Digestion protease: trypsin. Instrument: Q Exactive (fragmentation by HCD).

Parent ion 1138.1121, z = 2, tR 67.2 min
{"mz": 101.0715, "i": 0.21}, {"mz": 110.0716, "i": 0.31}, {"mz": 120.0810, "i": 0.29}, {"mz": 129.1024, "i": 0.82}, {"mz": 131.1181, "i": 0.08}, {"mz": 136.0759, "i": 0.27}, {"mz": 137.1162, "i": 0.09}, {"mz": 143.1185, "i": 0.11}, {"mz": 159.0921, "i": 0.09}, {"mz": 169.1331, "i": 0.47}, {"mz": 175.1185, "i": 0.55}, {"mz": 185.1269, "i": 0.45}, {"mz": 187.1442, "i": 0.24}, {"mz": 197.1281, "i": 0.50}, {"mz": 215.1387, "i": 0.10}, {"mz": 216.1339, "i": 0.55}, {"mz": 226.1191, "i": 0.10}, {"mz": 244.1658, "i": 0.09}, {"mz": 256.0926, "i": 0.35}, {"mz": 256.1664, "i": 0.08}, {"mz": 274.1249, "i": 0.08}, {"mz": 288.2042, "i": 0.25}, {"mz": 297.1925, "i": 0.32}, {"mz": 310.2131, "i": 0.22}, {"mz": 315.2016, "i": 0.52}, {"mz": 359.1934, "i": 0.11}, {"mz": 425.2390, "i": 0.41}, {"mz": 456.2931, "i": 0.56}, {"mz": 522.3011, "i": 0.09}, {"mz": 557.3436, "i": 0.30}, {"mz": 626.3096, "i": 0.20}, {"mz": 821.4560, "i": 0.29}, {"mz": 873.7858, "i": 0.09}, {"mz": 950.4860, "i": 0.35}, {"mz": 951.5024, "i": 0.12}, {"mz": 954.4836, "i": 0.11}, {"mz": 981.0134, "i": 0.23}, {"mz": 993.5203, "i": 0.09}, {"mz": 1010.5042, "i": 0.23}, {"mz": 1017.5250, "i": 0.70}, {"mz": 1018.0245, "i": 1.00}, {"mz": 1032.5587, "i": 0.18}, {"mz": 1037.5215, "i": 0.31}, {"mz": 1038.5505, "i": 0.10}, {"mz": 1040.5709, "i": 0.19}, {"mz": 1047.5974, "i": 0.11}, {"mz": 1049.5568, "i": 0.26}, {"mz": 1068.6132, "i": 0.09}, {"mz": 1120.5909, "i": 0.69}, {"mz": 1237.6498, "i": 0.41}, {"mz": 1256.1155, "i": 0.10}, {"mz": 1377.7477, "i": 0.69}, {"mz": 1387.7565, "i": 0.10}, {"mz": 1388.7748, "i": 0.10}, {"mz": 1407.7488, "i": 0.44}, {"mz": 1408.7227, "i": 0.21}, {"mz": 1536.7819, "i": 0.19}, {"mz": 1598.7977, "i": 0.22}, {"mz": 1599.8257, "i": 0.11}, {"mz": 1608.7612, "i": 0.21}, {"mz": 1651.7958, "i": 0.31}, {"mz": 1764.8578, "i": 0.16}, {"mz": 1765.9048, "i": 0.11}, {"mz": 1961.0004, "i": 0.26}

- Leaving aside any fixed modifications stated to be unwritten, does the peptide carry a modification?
  No, nothing to report.

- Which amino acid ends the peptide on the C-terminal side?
  R, arginine.

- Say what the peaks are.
  456.2931 y4 | 216.1339 b2 | 175.1185 y1 | 315.2016 b3 | 1407.7488 y13 | 1237.6498 y11 | 425.2390 int(PVLD) | 950.4860 y8 | 297.1925 b3-H2O | 1651.7958 y15 | 557.3436 y5 | 821.4560 y7 | 136.0759 Imm-Y | 1961.0004 y18 | 1049.5568 y9 | 288.2042 y2 | 981.0134 y18(2+) | 310.2131 int(PVL) | 1536.7819 y14 | 359.1934 int(GLTS)

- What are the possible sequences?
  SKVPVLDEGLTSVETYTPAIR
ID confidence: very strong

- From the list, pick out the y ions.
  y1, y2, y4, y5, y7, y8, y9, y11, y13, y14, y15 and y18.

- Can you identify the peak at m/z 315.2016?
  The peak at m/z 315.2016 is the ion b3, which here means the first 3 residues (SKV), charge 1+.

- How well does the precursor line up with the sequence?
  Using the theoretical m/z of 1138.1126, one obtains an error of -0.5 ppm.

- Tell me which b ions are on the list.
  b2 and b3.